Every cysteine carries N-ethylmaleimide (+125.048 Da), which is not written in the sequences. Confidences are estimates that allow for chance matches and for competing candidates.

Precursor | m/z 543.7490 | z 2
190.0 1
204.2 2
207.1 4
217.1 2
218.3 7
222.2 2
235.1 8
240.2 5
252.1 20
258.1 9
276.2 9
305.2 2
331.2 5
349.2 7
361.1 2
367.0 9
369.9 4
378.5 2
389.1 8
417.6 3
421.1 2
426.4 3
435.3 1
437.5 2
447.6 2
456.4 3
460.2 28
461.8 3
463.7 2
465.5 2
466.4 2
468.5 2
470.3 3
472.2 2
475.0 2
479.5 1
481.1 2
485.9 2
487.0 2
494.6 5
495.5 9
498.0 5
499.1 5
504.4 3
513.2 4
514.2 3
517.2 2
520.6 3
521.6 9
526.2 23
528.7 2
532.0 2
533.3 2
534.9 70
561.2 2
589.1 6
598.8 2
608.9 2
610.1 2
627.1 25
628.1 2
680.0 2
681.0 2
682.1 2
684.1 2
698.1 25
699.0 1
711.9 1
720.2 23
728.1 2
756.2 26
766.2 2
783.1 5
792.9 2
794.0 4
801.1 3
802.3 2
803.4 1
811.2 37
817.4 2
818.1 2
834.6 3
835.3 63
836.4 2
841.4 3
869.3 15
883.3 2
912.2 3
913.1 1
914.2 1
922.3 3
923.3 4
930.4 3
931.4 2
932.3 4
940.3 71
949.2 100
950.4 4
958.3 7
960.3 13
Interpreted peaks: y8 at 949.2, b8 at 940.3, prec-H2O++ at 534.9, y7 at 835.3, b7 at 811.2, y4 at 460.2, b5 at 627.1, b6 at 698.1, y6 at 720.2, b2 at 252.1, b3 at 367.0, y2 at 276.2, y3 at 389.1, y5 at 589.1, b4 at 498.0, y8-NH3 at 932.3, b8-NH3 at 923.3, y8 isotope at 950.4, b8-H2O at 922.3, y7 isotope at 836.4, b5 isotope at 628.1, b6 isotope at 699.0
First choice: HNDMEALEK, probability 99%
Modified residues: none
Molecular formula: C44H71N13O17S
Monoisotopic mass: 1085.4812 Da
Precursor mass error: +2.1 ppm
Intensity explained: 64%
Measured neutral mass: 1085.483 Da

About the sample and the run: Protease for the digest: trypsin. Acquired on Orbitrap Fusion Lumos with CID. Fragment tolerance: 0.5 m/z.